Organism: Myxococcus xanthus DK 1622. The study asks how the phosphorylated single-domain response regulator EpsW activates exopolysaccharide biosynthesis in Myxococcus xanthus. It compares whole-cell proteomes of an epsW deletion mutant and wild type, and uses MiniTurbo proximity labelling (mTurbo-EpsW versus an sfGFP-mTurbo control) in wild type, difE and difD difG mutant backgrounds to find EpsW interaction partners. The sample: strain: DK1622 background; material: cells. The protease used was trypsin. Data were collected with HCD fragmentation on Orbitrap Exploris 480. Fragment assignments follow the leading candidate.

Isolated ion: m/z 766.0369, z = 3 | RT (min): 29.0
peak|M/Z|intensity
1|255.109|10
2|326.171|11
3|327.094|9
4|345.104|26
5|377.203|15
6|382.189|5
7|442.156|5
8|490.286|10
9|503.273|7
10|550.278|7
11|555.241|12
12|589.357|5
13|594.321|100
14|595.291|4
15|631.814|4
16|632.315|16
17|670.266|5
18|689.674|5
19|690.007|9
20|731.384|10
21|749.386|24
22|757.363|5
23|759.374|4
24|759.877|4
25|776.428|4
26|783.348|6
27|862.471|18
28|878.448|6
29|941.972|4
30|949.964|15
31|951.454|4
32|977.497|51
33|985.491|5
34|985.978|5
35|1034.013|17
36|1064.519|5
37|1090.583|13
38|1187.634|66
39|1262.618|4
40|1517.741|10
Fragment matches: 503.27 -> y4, 631.81 -> y11^2+, 632.32 -> y5, 689.67 -> y19^3+, 690.01 -> y19^3+ isotope, 731.38 -> y6, 759.37 -> y14^2+, 759.88 -> y14^2+ isotope, 878.45 -> y7, 949.96 -> y17^2+, 985.49 -> y18^2+, 1034.01 -> y19^2+, 1064.52 -> y9, 1262.62 -> y11, 1517.74 -> y14
Suggested sequence: ASAPAPFHPGTPTGEFVEAAWR, 90%
Molecular formula: C106H150N28O30
Theoretical neutral mass: 2295.1073 Da
Precursor mass error: -8.0 ppm
Share of listed intensity explained: 22%
Cleavages seen: 10 of 21
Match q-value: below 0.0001
Source protein: Uncharacterized protein (MXAN_0743, Q1DEB4)
Neutral mass: 2295.089 Da
Order not fixed by the main ion series: A1-A3, P6-H8, P9-T11, P12-T13, G14-E15, A19-R22